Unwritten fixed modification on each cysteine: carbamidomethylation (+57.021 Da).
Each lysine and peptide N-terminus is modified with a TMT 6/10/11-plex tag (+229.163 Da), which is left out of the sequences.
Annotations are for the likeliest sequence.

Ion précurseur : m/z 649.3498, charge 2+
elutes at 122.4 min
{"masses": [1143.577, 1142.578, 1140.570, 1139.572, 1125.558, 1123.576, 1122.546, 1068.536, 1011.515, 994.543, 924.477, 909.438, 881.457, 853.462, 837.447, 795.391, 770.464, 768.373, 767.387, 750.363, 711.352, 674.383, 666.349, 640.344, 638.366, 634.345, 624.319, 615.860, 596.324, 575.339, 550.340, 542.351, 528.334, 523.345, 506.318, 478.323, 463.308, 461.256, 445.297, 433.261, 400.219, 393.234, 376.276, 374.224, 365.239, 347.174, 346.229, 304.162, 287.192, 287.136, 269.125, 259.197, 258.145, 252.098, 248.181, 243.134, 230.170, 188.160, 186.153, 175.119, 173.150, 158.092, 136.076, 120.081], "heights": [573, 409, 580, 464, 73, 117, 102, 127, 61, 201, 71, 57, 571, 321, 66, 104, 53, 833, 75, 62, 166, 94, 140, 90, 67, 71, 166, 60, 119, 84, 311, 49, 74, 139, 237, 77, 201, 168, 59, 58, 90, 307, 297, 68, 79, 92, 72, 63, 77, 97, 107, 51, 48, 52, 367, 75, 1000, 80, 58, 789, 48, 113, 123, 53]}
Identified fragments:
cleaved tag 230.17
b6 768.37
y1 175.12
b7 881.46
a7 853.46
b8 994.54
b3 461.26
b4 624.32
b5 711.35
Y immonium 136.08
a4 596.32
b9 1123.58
y1-NH3 158.09
y2-NH3 287.14
y6 674.38
y3-NH3 400.22
p-H2O 2+ 640.34
b1 287.19
a2 346.23
y8 924.48
b2 374.22
y7 837.45
y2 304.16
b6-H2O 750.36
y9 1011.52
a3 433.26
a1 259.20
internal SGL 258.15
Match: GSSYSGLLER
Estimated probability: 0.99
Mods: only the fixed ones
Matched intensity: 50%
Backbone bonds with an ion: 9 of 9
Source protein: NAD kinase 2, mitochondrial (NADK2, Q4G0N4)
Taxon: Homo sapiens
Neutral mass: 1296.685 Da

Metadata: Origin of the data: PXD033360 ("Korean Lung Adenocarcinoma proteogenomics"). Source species: Homo sapiens. Sample details: material: lung tissue; clinical group: never-smoker lung adenocarcinoma without EGFR or ALK alteration; extract: tryptic peptides, high-pH reversed-phase fraction, global proteome; fraction: 11. The protease here was trypsin. For these measurements the instrument was Q Exactive and fragmentation was done by HCD.